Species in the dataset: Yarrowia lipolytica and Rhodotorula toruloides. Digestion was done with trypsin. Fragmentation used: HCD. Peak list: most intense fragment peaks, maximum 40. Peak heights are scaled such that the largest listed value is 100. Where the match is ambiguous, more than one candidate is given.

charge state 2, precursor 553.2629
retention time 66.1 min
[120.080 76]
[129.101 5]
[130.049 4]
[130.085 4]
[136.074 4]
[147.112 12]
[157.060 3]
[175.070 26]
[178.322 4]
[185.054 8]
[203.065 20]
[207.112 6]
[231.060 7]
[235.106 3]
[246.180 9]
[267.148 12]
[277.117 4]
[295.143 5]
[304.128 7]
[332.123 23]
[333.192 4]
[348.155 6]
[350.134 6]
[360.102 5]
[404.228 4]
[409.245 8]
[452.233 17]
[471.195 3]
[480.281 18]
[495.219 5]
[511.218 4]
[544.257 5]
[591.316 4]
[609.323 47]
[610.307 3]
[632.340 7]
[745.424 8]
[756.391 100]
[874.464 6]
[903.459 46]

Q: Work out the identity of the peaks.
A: 756.391 -> y6, 120.080 -> F immonium, 609.323 -> y5, 903.459 -> y7, 175.070 -> a2, 332.123 -> b3-H2O, 203.065 -> b2, 480.281 -> y4, 452.233 -> y7 2+, 267.148 -> internal FF-CO, 147.112 -> y1, 246.180 -> y2, 409.245 -> y3, 185.054 -> b2-H2O, 350.134 -> b3, 207.112 -> internal SF-CO, 348.155 -> internal FEA, 544.257 -> p-H2O 2+, 295.143 -> internal FF, 129.101 -> y1-H2O, 495.219 -> internal FFEA, 130.085 -> y1-NH3, 591.316 -> y5-H2O, 511.218 -> internal SFFE, 277.117 -> internal FE, 136.074 -> Y immonium, 235.106 -> internal SF

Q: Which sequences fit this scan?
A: DSFFEAYVK, 0.99

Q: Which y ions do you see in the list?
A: y1, y2, y3, y4, y5, y6 and y7.

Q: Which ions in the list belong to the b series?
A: b2 and b3.

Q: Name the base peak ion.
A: The peak at m/z 756.391 comes from y6, that is, the last 6 residues (FEAYVK), charge 1+.

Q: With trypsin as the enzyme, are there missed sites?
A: There are none.